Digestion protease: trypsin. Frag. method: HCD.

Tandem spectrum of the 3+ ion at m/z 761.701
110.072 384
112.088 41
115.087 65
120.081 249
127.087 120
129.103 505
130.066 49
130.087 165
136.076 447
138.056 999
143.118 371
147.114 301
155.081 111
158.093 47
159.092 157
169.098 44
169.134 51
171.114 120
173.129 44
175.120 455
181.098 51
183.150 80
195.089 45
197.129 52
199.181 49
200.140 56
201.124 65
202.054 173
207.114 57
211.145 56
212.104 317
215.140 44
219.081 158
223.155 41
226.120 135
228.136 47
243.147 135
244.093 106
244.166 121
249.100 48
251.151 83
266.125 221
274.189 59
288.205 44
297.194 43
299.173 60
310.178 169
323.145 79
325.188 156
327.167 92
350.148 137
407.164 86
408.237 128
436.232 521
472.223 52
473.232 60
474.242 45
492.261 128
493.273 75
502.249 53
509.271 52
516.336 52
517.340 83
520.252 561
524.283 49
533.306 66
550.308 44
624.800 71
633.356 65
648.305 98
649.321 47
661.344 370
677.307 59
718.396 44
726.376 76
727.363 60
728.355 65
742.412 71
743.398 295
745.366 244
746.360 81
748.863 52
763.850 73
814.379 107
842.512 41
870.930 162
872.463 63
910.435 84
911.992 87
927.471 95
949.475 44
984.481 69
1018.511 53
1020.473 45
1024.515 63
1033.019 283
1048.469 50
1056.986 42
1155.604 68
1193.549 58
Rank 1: AM[+15.9949]PNILMFRPADGNETAGAYK
Conf.: high, 99%
Mods: oxidation on M2 | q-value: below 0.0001 | Measured neutral mass: 2282.081 Da
Ions assigned: y1 at 147.114; y2 at 310.178; y5 at 509.271; y9 at 910.435; y12 at 1193.549; y14 2+ at 748.863; y15 2+ at 814.379; y16 2+ at 870.930; y17 2+ at 927.471; y18 2+ at 984.481; y19 2+ at 1033.019; b2 at 219.081; y1-H2O at 129.103; y1-NH3 at 130.087; y19-NH3 2+ at 1024.515; b2-CH4SO at 155.081; R-NH3 immonium at 112.088; F immonium at 120.081; Y immonium at 136.076